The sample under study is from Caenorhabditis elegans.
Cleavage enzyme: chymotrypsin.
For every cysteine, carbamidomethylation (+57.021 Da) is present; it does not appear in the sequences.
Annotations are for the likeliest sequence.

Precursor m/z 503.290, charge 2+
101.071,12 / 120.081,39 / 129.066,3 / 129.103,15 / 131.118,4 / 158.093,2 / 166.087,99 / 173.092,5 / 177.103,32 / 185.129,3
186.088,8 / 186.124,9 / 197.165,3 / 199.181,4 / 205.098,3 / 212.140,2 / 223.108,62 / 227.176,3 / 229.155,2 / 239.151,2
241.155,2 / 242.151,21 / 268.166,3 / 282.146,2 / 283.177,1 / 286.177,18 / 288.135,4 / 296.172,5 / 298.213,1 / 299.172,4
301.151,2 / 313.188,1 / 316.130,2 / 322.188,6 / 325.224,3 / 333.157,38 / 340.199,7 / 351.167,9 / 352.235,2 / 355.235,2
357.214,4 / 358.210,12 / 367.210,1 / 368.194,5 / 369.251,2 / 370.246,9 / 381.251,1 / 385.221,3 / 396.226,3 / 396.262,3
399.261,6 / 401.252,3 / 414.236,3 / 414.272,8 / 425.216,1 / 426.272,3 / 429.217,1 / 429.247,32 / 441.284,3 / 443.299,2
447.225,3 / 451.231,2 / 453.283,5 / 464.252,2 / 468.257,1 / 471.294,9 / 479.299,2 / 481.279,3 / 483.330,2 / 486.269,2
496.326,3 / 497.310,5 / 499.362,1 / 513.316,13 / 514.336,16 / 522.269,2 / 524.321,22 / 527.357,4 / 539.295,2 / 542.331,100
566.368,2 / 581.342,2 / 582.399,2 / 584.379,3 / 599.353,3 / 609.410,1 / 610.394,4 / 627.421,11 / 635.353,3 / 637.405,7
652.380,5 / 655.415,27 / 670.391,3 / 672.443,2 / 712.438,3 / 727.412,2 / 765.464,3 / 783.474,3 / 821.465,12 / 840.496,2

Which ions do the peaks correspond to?
166.09 [y1 +F] | 223.11 [y2 +G] | 351.17 [y3 +Q] | 464.25 [y4 +I] | 129.07 [b2 +AG] | 358.21 [b4 +KT] | 429.25 [b5 +A] | 542.33 [b6 +I] | 655.42 [b7 +I] | 783.47 [b8 +Q] | 840.50 [b9 +G] | 205.10 [y2-H2O] | 333.16 [y3-H2O] | 447.23 [y4-NH3] | 239.15 [b3-H2O] | 340.20 [b4-H2O] | 524.32 [b6-H2O] | 637.41 [b7-H2O] | 765.46 [b8-H2O] | 101.07 [a2] | 401.25 [a5] | 514.34 [a6] | 627.42 [a7] | 158.09 [int QG-CO] | 173.09 [int TA] | 185.13 [int AI] | 186.09 [int QG] | 186.12 [int GK] | 199.18 [int II-CO] | 227.18 [int II] | 242.15 [int IQ] | 268.17 [int TAI-H2O] | 286.18 [int TAI] | 298.21 [int AII] | 299.17 [int IQG] | 355.24 [int IIQ] | 399.26 [int TAII] | 414.27 [int KTAI] | 426.27 [int AIIQ] | 120.08 [F immonium]

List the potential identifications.
  AGKTAIIQGF: 0.99

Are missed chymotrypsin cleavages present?
No missed cleavages.

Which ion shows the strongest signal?
The ion observed at m/z 542.331 is b6. It represents the first 6 residues (AGKTAI), charge 1+.

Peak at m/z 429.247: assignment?
The ion b5 accounts for m/z 429.247: the first 5 residues (AGKTA), charge 1+.